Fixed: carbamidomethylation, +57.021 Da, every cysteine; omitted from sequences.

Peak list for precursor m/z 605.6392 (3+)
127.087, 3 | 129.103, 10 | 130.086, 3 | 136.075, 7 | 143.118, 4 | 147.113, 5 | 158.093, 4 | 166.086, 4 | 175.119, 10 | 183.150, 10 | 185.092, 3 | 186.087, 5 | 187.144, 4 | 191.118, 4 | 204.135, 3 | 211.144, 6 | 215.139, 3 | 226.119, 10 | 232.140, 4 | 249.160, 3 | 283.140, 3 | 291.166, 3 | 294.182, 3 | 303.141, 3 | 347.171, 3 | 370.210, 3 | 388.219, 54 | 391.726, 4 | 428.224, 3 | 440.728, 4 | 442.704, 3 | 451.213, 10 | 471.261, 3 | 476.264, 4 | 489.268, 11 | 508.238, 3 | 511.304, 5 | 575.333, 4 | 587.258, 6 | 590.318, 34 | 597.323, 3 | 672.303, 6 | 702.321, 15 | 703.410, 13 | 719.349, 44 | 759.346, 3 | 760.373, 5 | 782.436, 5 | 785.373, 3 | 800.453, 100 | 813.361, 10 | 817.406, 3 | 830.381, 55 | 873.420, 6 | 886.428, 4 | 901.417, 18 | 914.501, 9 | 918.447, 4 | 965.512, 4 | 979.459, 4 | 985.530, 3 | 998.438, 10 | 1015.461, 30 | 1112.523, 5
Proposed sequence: AFRDDPQANPLTTPSGK, 99%
Modifications: none
Molecular formula: C78H123N23O27
Theoretical neutral mass: 1813.8959 Da
Precursor error: -0.1 ppm
Backbone bonds with an ion: 12 of 16
Precursor neutral mass: 1813.896 Da
Residues whose order the peaks leave open: A1-D5
Peak labels:
mz,ion
129.103,y1-H2O
130.086,y1-NH3
147.113,y1
158.093,internal-AN-CO
183.150,internal-PL-CO
185.092,internal-PS
186.087,internal-AN
187.144,internal-LT-CO
191.118,a2
204.135,y2
211.144,internal-PL
215.139,internal-LT
226.119,internal-PQ
283.140,internal-ANP
291.166,y3
303.141,b5²⁺
370.210,y4-H2O
388.219,y4
391.726,y8-H2O²⁺
442.704,b8-NH3²⁺
451.213,b8²⁺
471.261,y5-H2O
489.268,y5
508.238,b9²⁺
587.258,b5-H2O
590.318,y6
597.323,y12-NH3²⁺
702.321,b6
703.410,y7
782.436,y8-H2O
800.453,y8
813.361,b7-NH3
830.381,b7
873.420,a8
901.417,b8
914.501,y9
985.530,y10
998.438,b9-NH3
1015.461,b9
1112.523,b10

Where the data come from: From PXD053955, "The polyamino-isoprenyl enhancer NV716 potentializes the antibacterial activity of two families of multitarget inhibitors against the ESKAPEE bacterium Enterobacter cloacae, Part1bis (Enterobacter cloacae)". The origin of the sample is Enterobacter cloacae. Proteolytic enzyme: trypsin. Measured on Q Exactive Plus. Fragment peaks have been charge-reduced to 1+ wherever their charge could be determined.